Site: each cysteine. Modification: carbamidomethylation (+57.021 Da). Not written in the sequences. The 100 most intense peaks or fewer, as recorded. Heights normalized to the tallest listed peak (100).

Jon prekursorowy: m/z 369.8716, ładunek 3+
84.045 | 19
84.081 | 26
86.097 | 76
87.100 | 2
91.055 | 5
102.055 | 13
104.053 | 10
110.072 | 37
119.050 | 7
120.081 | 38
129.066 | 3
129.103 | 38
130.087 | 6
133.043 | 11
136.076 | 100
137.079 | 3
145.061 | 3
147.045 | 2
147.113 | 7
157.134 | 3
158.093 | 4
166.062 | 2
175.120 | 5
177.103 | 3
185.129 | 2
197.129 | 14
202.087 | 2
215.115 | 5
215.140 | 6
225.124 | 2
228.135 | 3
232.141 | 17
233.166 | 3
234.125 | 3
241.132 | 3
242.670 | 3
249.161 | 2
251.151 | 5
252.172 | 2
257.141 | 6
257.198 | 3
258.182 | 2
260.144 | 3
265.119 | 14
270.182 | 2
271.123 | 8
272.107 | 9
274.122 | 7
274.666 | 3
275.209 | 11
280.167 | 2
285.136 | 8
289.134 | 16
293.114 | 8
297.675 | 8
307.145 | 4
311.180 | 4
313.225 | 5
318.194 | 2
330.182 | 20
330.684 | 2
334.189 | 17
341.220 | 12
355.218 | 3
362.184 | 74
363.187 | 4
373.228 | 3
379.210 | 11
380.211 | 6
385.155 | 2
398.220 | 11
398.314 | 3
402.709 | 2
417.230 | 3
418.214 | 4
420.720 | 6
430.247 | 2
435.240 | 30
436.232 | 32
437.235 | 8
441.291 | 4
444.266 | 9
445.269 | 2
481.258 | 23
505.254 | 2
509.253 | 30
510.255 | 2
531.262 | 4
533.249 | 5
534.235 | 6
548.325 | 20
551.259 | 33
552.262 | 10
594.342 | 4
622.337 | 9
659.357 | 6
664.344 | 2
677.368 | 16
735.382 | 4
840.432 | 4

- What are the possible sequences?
  MKLAIN(+0.98)GFGR 99%

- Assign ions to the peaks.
  - 175.120: y1
- 232.141: y2
- 379.210: y3
- 436.232: y4
- 551.259: y5
- 664.344: y6
- 735.382: y7
- 260.144: b2
- 373.228: b3
- 444.266: b4
- 158.093: y1-NH3
- 215.115: y2-NH3
- 362.184: y3-NH3
- 534.235: y5-NH3
- 355.218: b3-H2O
- 313.225: internal KLA
- 84.081: K-NH3 immonium
- 86.097: L/I immonium
- 104.053: M immonium
- 120.081: F immonium
- 87.100: L/I immonium isotope
- 363.187: y3-NH3 isotope
- 380.211: y3 isotope
- 437.235: y4 isotope
- 445.269: b4 isotope
- 552.262: y5 isotope

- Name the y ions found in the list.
  y1, y2, y3, y4, y5, y6 and y7.

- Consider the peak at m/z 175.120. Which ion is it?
  The peak at m/z 175.120 is assigned to y1, which represents the last residue (R), charge 1+.